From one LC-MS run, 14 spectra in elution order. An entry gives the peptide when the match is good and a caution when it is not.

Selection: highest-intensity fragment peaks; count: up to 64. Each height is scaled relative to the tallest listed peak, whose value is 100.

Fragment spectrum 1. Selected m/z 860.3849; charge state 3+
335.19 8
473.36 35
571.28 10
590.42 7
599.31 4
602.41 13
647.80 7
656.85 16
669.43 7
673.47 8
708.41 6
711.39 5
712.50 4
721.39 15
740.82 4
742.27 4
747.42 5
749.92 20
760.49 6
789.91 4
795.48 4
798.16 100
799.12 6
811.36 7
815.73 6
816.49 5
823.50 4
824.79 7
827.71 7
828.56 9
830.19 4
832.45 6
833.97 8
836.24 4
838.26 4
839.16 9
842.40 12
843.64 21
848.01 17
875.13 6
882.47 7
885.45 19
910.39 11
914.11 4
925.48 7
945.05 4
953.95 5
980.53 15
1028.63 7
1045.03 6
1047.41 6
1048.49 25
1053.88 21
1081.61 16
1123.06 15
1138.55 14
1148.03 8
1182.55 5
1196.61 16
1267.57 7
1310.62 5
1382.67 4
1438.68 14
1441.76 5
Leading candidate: [+229.1629]-DLLHSEGSEN[+0.9840]EGPVSSSSSDC[+57.0215]R
How sure: 95%
Precursor mass error: +1.4 ppm
Protein's organism: Homo sapiens
Ions assigned: y2 = 335.19; b3 = 571.28; b9²⁺ = 599.31; b10²⁺ = 656.85; b4 = 708.41; y6 = 711.39; b11²⁺ = 721.39; b12²⁺ = 749.92; b5 = 795.48; y7 = 798.16; y7 isotope = 799.12; y16²⁺ = 828.56; b14-H2O²⁺ = 839.16; b14²⁺ = 848.01; y8 = 885.45; y10 = 1081.61; b20²⁺ = 1123.06; y11 = 1138.55; y12 = 1267.57; y13 = 1382.67; b11 = 1441.76

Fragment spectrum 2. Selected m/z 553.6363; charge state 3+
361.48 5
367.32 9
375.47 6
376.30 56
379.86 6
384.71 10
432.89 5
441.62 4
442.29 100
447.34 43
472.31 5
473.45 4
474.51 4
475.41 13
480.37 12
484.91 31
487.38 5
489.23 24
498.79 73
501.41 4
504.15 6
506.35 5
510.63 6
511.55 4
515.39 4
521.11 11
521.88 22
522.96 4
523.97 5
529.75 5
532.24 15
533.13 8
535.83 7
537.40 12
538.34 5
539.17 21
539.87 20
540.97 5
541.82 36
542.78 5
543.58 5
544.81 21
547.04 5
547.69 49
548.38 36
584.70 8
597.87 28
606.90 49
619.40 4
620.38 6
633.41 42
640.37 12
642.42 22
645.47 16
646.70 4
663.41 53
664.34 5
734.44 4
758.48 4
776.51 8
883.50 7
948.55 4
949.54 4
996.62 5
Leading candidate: [+229.1629]-HLC[+57.0215]QDLDTAK[+229.1629]
How sure: 99%
Precursor mass error: +0.4 ppm
Protein's organism: Homo sapiens
Ions assigned: b1 = 367.32; y1 = 376.30; b4²⁺ = 384.71; b5²⁺ = 442.29; y2 = 447.34; b2 = 480.37; b6²⁺ = 498.79; prec-H2O³⁺ = 547.69; y3 = 548.38; b8-H2O²⁺ = 597.87; b8²⁺ = 606.90; b9-H2O²⁺ = 633.41; b3 = 640.37; b9²⁺ = 642.42; y4-H2O = 645.47; y4 = 663.41; y4 isotope = 664.34; y5-H2O = 758.48; y5 = 776.51; b5 = 883.50; b6 = 996.62

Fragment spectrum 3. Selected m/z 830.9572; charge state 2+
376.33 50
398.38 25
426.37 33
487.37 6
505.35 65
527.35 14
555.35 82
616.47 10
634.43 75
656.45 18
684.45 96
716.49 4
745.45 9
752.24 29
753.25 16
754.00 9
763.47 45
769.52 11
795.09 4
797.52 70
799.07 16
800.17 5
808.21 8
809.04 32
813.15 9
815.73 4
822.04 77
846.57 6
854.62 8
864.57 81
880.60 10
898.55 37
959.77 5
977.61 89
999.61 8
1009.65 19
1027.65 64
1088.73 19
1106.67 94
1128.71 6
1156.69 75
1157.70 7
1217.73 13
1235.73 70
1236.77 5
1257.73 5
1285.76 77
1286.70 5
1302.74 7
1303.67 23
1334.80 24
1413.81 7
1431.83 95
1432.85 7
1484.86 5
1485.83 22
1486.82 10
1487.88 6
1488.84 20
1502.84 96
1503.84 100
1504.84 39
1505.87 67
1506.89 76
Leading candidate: [+229.1629]-PVEELTEEEK[+229.1629]
How sure: 99%
Precursor mass error: +1.5 ppm
Protein's organism: Homo sapiens
Ions assigned: y1 = 376.33; a2 = 398.38; b2 = 426.37; y2-H2O = 487.37; y2 = 505.35; a3 = 527.35; b3 = 555.35; y3-H2O = 616.47; y3 = 634.43; a4 = 656.45; b4 = 684.45; y4-H2O = 745.45; y4 = 763.47; a5 = 769.52; b5 = 797.52; prec-H2O²⁺ = 822.04; y5-H2O = 846.57; y5 = 864.57; b6-H2O = 880.60; b6 = 898.55; y6 = 977.61; a7 = 999.61; b7-H2O = 1009.65; b7 = 1027.65; y7-H2O = 1088.73; y7 = 1106.67; a8 = 1128.71; b8 = 1156.69; b8 isotope = 1157.70; y8-H2O = 1217.73; y8 = 1235.73; y8 isotope = 1236.77; a9 = 1257.73; b9 = 1285.76; b9 isotope = 1286.70; y9 = 1334.80

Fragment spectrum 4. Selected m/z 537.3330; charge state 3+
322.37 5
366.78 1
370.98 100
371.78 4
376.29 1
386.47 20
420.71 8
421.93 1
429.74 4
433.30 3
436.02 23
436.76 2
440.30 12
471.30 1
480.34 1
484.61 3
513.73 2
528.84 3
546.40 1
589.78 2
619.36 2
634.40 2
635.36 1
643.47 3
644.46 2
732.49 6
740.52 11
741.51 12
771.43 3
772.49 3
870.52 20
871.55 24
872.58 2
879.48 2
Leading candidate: [+229.1629]-SAFVHVPPLGK[+229.1629]
How sure: 99%
Precursor mass error: +0.9 ppm
Protein's organism: Homo sapiens
Ions assigned: y4²⁺ = 322.37; y5²⁺ = 370.98; b5²⁺ = 386.47; y2 = 433.30; b6²⁺ = 436.02; y4 = 643.47; y5 = 740.52; b5 = 771.43; b6 = 870.52

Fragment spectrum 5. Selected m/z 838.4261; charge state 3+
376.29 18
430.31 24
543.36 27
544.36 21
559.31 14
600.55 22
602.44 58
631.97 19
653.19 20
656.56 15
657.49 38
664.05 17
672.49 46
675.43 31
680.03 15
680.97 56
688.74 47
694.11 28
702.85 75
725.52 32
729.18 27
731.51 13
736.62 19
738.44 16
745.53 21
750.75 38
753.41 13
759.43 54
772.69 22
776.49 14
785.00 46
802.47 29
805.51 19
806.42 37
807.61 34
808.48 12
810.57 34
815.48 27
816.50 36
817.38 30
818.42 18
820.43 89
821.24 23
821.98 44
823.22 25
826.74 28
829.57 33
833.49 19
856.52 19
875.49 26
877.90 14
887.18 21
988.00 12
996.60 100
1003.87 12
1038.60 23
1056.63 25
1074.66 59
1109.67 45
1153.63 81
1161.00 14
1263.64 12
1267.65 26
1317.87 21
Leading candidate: [+229.1629]-FIEAGQYN[+0.9840]NHLYGTSVQSVR
How sure: 85%
Also possible: something else, probability 15%
Precursor mass error: +0.6 ppm
Protein's organism: Homo sapiens
Ions assigned: y6 = 675.43; y12²⁺ = 680.97; b10-H2O²⁺ = 694.11; b10²⁺ = 702.85; y13²⁺ = 738.44; b11²⁺ = 759.43; y7 = 776.49; y8-H2O = 815.48; y8 = 833.49; b6 = 875.49; y9 = 996.60; b7 = 1038.60; y10 = 1109.67; b8 = 1153.63; b9 = 1267.65

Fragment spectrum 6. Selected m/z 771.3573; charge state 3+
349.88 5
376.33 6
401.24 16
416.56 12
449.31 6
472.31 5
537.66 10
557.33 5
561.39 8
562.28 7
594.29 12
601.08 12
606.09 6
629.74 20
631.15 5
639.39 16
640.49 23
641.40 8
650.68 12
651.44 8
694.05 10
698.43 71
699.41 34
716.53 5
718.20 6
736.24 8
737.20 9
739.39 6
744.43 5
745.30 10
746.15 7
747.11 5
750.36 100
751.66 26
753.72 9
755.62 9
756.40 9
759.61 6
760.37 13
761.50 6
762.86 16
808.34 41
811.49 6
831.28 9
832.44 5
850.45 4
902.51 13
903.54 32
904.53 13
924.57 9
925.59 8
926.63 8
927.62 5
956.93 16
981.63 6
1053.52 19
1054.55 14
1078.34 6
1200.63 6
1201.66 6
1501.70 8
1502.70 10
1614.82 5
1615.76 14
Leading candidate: [+229.1629]-ED[-18.0106]GTFYEFGEDIPEAPER
How sure: 40%
Also possible: [+229.1629]-EDGT[-18.0106]FYEFGEDIPEAPER, probability 30%; [+229.1629]-E[-18.0106]DGTFYEFGEDIPEAPER, probability 15%; something else, probability 15%
Localization is not certain.
Protein's organism: Homo sapiens
Ions assigned (first sequence): y6²⁺ = 349.88; y3 = 401.24; y4 = 472.31; y5 or b8²⁺ = 601.08; b9²⁺ = 629.74; b10²⁺ = 694.05; y6 = 698.43; y6 isotope = 699.41; b11²⁺ = 751.66; b12²⁺ = 808.34; y7 = 811.49; b6 = 924.57; b7 = 1053.52; b7 isotope = 1054.55; b8 = 1200.63; b11 = 1501.70; b12 = 1614.82

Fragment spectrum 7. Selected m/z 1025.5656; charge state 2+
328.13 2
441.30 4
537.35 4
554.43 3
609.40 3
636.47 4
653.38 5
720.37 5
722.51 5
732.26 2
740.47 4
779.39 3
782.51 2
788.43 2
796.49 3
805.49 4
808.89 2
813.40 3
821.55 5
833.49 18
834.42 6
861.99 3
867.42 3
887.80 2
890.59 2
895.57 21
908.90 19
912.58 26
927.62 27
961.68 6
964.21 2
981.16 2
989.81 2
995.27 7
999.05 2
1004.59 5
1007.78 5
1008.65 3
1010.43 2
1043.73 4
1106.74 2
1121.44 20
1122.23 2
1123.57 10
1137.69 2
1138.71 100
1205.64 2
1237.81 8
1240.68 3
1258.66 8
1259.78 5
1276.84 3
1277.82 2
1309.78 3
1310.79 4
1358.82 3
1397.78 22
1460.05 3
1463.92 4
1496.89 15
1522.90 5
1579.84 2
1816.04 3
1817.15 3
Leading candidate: NNVLIVC[+57.0215]VPNPPIDEK[+229.1629]
How sure: 90%
Precursor mass error: +1.7 ppm
Protein's organism: Homo sapiens
Ions assigned: b3 = 328.13; b4 = 441.30; b5-NH3 = 537.35; b5 = 554.43; b6-NH3 = 636.47; b6 = 653.38; b7-NH3 = 796.49; y12²⁺ = 805.49; b8-NH3 = 895.57; b8 = 912.58; y6 = 927.62; b10-NH3 = 1106.74; b10 = 1123.57; y8 = 1138.71; y9 = 1237.81; y10 = 1397.78; y11 = 1496.89

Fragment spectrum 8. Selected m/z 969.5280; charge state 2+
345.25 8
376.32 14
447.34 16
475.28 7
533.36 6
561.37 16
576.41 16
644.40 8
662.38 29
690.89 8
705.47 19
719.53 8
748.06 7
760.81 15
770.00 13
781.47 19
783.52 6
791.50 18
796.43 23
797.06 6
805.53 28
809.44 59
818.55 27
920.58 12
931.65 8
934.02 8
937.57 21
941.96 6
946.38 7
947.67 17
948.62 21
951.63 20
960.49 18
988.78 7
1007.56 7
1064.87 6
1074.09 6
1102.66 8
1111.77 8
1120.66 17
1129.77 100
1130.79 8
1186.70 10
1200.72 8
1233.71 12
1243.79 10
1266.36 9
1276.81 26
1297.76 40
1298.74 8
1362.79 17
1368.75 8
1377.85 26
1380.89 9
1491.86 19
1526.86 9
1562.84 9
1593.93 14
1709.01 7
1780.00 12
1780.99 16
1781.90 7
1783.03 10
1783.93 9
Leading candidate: [+229.1629]-N[+0.9840]SETFPTILEEAK[+229.1629]
How sure: 99%
Precursor mass error: +0.8 ppm
Protein's organism: Homo sapiens
Ions assigned: b1 = 345.25; y1 = 376.32; y2 = 447.34; a3 = 533.36; b3 = 561.37; y3 = 576.41; b4-H2O = 644.40; b4 = 662.38; y4 = 705.47; a5 = 781.47; b5-H2O = 791.50; b5 = 809.44; y5 = 818.55; y6 = 931.65; prec-H2O²⁺ = 960.49; b7 = 1007.56; b8-H2O = 1102.66; y8-H2O = 1111.77; b8 = 1120.66; y8 = 1129.77; y8 isotope = 1130.79; b9 = 1233.71; y9 = 1276.81; b10 = 1362.79; y10 = 1377.85; b11 = 1491.86; b12 = 1562.84; y12 = 1593.93

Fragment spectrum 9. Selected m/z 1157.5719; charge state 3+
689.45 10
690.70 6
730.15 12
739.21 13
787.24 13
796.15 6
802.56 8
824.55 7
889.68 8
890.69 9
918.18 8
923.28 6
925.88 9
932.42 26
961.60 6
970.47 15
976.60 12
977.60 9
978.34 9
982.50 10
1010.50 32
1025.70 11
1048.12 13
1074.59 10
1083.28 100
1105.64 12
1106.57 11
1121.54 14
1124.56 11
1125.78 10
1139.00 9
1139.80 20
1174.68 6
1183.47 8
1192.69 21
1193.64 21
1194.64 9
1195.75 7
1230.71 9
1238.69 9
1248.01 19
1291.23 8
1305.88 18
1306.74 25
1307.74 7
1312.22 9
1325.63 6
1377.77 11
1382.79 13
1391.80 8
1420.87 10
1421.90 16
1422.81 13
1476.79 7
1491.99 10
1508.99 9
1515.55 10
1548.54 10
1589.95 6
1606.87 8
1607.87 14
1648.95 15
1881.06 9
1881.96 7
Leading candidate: [+229.1629]-ERPGSTASESSASLGSEWDLSESSLSNLSLR isolated at M+2
How sure: 90%
Protein's organism: Homo sapiens
Ions assigned: y6 = 689.45; b13²⁺ = 739.21; y7 = 802.56; y8 = 889.68; b17-H2O²⁺ = 923.28; y9 = 976.60; y9 isotope = 977.60; y10 = 1105.64; b20²⁺ = 1139.00; y11-H2O = 1174.68; y11 = 1192.69; y12 = 1305.88; y25²⁺ = 1306.74; y27-H2O²⁺ = 1391.80; y13 = 1420.87; b13 = 1476.79; b14 = 1589.95; y14 = 1606.87

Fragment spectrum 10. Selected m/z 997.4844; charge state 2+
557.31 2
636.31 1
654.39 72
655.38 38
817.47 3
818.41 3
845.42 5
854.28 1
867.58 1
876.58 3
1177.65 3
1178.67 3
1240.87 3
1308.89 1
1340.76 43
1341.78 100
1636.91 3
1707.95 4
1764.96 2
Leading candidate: [+229.1629]-SDLFQEDLYPPTAGPD
How sure: 60%
Also possible: something else, probability 40%
Ions assigned: y6 = 557.31; y7-H2O = 636.31; y7 = 654.39; y7 isotope = 655.38; y8 = 817.47; b8 = 1177.65; b9 = 1340.76

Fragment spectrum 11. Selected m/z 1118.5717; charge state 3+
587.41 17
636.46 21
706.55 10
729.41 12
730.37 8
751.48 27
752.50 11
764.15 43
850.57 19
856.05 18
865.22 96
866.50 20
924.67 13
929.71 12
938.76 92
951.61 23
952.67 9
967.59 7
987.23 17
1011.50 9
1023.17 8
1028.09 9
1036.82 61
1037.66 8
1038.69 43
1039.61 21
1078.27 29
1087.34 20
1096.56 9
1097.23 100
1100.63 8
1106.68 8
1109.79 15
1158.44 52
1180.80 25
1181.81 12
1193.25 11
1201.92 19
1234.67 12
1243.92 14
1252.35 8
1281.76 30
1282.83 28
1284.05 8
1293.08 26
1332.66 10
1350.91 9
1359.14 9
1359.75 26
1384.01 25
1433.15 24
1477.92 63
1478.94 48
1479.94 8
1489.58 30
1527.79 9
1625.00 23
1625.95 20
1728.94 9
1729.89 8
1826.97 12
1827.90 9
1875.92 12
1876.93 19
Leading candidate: [+229.1629]-ELDAAHTGTTGQDSDFPVTAASTVDFLK[+229.1629] isolated at M+1
How sure: 80%
Also possible: [+229.1629]-ELDAAHTGTTGQ[+0.9840]DSDFPVTAASTVDFLK[+229.1629], probability 15%
Deamidation and a 13C precursor both add about 1 Da.
Protein's organism: Homo sapiens
Ions assigned (first sequence): b3 = 587.41; y3 = 636.46; b12²⁺ = 706.55; b5 = 729.41; y4 = 751.48; y4 isotope = 752.50; b13²⁺ = 764.15; y5 = 850.57; b15-H2O²⁺ = 856.05; b15²⁺ = 865.22; b6 = 866.50; b16-H2O²⁺ = 929.71; b16²⁺ = 938.76; y6 = 951.61; y6 isotope = 952.67; b7 = 967.59; b17²⁺ = 987.23; b18²⁺ = 1036.82; y7 = 1038.69; y7 isotope = 1039.61; b19-H2O²⁺ = 1078.27; b19²⁺ = 1087.34; y8 = 1109.79; b21²⁺ = 1158.44; y9 = 1180.80; y9 isotope = 1181.81; b22²⁺ = 1201.92; b23²⁺ = 1252.35; y10 = 1281.76; y10 isotope = 1282.83; b25²⁺ = 1359.14; y25²⁺ = 1384.01; y12 = 1477.92; y12 isotope = 1478.94; y13 = 1625.00; y13 isotope = 1625.95; b15 = 1728.94; b15 isotope = 1729.89; y15 = 1826.97; y15 isotope = 1827.90; b16 = 1875.92

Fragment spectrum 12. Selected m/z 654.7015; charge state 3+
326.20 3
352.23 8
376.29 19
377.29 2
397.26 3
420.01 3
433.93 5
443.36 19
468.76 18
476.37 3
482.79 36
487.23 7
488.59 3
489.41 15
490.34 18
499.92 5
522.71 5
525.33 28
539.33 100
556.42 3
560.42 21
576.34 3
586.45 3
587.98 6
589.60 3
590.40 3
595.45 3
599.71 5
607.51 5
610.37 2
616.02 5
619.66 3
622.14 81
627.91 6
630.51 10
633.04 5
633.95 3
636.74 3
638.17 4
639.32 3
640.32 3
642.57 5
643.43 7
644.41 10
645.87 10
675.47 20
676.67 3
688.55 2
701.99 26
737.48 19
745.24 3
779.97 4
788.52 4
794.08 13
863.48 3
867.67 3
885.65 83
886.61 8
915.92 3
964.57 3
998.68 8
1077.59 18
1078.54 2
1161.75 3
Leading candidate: [+229.1629]-RTS[+79.9663]FYLPLDAIK[+229.1629]
How sure: 85%
Also possible: [+229.1629]-RT[+79.9663]SFYLPLDAIK[+229.1629], probability 10%
Localization is not certain.
Precursor mass error: +1.7 ppm
Protein's organism: Homo sapiens
Ions assigned (first sequence): b4-H3PO4²⁺ = 352.23; y1 = 376.29; y1 isotope = 377.29; b5-H3PO4²⁺ = 433.93; y6²⁺ = 443.36; b5²⁺ = 482.79; y2 = 489.41; b6-H3PO4²⁺ = 490.34; y7²⁺ = 499.92; b6²⁺ = 539.33; b3-H3PO4 = 556.42; y3 = 560.42; b7²⁺ = 587.98; b8-H3PO4²⁺ = 595.45; prec-H3PO4³⁺ = 622.14; b8²⁺ = 644.41; y9-H2O²⁺ = 645.87; y4 = 675.47; y4 isotope = 676.67; b10-H3PO4²⁺ = 688.55; b9²⁺ = 701.99; b10²⁺ = 737.48; b11-H3PO4²⁺ = 745.24; y5 = 788.52; b11²⁺ = 794.08; y6 = 885.65; y6 isotope = 886.61; b5 = 964.57; y7 = 998.68; b6 = 1077.59; b6 isotope = 1078.54; y8 = 1161.75

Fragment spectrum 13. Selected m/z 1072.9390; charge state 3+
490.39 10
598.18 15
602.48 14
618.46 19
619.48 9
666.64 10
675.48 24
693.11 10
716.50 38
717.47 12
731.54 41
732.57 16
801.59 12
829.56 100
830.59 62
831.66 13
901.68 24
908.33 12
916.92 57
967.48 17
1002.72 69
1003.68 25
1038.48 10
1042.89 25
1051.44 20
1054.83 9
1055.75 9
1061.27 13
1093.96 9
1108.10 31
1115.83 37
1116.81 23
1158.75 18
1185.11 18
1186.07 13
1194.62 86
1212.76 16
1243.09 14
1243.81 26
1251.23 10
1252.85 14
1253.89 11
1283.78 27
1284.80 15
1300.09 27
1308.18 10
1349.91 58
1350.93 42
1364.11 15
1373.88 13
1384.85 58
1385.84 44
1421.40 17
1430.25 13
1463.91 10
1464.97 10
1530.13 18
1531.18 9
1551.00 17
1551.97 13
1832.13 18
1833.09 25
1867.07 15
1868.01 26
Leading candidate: [+229.1629]-QLMNLPQSAATPALSN[+0.9840]PHLTAVLQNK[+229.1629]
How sure: 90%
Precursor mass error: +6.5 ppm
Protein's organism: Homo sapiens
Ions assigned: y2 = 490.39; b3 = 602.48; y3 = 618.46; y3 isotope = 619.48; y10²⁺ = 675.48; y18³⁺ or b11²⁺ = 693.11; b4 = 716.50; b4 isotope = 717.47; y4 = 731.54; y4 isotope = 732.57; a5 = 801.59; b5 = 829.56; y5 = 830.59; y5 isotope = 831.66; y6 = 901.68; y15-H2O²⁺ = 908.33; y16²⁺ = 967.48; y7 = 1002.72; y7 isotope = 1003.68; b19²⁺ = 1108.10; y8 = 1115.83; y8 isotope = 1116.81; b20²⁺ = 1158.75; y21²⁺ or b21²⁺ = 1194.62; b9 = 1212.76; b22²⁺ = 1243.81; y22²⁺ = 1251.23; y9 = 1252.85; y9 isotope = 1253.89; b10 = 1283.78; b10 isotope = 1284.80; y23²⁺ = 1308.18; y10 = 1349.91; y10 isotope = 1350.93; y24²⁺ = 1373.88; b11 = 1384.85; b11 isotope = 1385.84; b25²⁺ or y25-H2O²⁺ = 1421.40; y25²⁺ = 1430.25; b12-H2O = 1463.91; y11 = 1464.97; y12 = 1551.97; y15 = 1833.09; b16 = 1868.01

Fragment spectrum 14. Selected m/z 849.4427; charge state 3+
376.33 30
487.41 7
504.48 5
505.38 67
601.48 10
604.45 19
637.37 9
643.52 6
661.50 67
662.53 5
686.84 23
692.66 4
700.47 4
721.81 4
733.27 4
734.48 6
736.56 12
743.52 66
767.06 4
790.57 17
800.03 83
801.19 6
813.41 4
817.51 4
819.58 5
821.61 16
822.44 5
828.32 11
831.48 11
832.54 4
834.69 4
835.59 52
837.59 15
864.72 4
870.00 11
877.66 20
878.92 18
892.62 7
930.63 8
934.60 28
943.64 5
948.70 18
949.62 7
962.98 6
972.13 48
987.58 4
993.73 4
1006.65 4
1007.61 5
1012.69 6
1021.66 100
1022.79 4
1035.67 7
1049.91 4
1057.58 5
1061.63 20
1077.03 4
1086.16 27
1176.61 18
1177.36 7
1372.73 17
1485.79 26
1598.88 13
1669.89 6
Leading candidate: [+229.1629]-YGSYTEMDPVIIASEGVEK[+229.1629]
How sure: 99%
Precursor mass error: +1.4 ppm
Protein's organism: Homo sapiens
Ions assigned: y1 = 376.33; y2-H2O = 487.41; y2 = 505.38; y3 = 604.45; b9²⁺ or y10²⁺ = 637.37; y4-H2O = 643.52; y4 = 661.50; y4 isotope = 662.53; b10²⁺ = 686.84; b4 = 700.47; y12²⁺ or b11²⁺ = 743.52; y5 = 790.57; b12²⁺ = 800.03; b13²⁺ = 835.59; y14-H2O²⁺ = 864.72; b14-H2O²⁺ = 870.00; y6 = 877.66; b14²⁺ = 878.92; y7-H2O or b6 = 930.63; b15-H2O²⁺ = 934.60; b15²⁺ = 943.64; y7 = 948.70; y7 isotope = 949.62; b16-H2O²⁺ = 962.98; b16²⁺ = 972.13; b17-H2O²⁺ = 1012.69; b17²⁺ = 1021.66; y8 or b7 = 1061.63; b18²⁺ = 1086.16; b8 = 1176.61; b10 = 1372.73; b11 = 1485.79; b12 = 1598.88; b13 = 1669.89

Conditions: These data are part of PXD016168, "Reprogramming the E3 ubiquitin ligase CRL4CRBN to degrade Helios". Sample source (organism): Homo sapiens. The sample: run type: fraction series; strain: Jurkat; material: cells; health: T-cell acute lymphoblastic leukemia cell line; time: 4 hours; tmt channels: vehicle (DMSO) x3, ALV1 1 µM, ALV2 1 µM; fraction: 11. For digestion, trypsin was used. Fragmentation: CID; instrument: Orbitrap Fusion Lumos. Fragments were measured at unit resolution, so match them within 0.5 m/z.